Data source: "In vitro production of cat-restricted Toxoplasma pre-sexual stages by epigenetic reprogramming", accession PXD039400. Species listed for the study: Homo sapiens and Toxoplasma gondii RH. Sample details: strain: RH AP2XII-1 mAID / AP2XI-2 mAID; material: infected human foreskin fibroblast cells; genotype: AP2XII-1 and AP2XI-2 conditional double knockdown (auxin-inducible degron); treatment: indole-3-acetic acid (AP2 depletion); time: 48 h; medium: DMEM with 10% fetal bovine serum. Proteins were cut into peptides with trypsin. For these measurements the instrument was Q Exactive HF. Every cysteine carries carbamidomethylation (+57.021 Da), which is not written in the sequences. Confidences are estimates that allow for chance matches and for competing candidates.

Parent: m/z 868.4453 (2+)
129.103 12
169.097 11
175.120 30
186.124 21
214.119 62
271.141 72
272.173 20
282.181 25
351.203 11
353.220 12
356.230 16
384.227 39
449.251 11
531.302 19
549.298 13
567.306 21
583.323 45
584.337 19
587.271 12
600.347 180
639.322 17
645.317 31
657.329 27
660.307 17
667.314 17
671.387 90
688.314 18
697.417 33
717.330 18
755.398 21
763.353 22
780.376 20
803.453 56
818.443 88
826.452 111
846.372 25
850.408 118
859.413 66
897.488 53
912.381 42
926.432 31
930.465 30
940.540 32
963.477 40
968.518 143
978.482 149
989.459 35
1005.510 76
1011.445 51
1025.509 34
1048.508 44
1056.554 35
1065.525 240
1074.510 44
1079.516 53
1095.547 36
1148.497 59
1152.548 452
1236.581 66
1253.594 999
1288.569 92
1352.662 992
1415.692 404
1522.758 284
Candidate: NVGIVTSSCFAPSLQR
How sure: 0.99
Runners-up: none
Mods: only the fixed ones
Calculated monoisotopic mass: 1734.8723 Da
Precursor error: +2.2 ppm
Explained intensity: 72%
Bonds covered: 11 of 15
Peaks accounted for: 175.120 (y(1) +R) | 600.347 (y(5)) | 671.387 (y(6) +A) | 818.443 (y(7) +F) | 978.482 (y(8) +C) | 1065.525 (y(9) +S) | 1152.548 (y(10) +S) | 1253.594 (y(11) +T) | 1352.662 (y(12) +V) | 1522.758 (y(14) +GI) | 214.119 (b(2) +NV) | 271.141 (b(3) +G) | 384.227 (b(4) +I) | 584.337 (b(6) +VT) | 583.323 (y(5)-NH3) | 1236.581 (y(11)-NH3) | 567.306 (b(6)-NH3) | 1415.692 (b(14)-H2O) | 186.124 (a(2)) | 356.230 (a(4)) | 169.097 (internal-AP)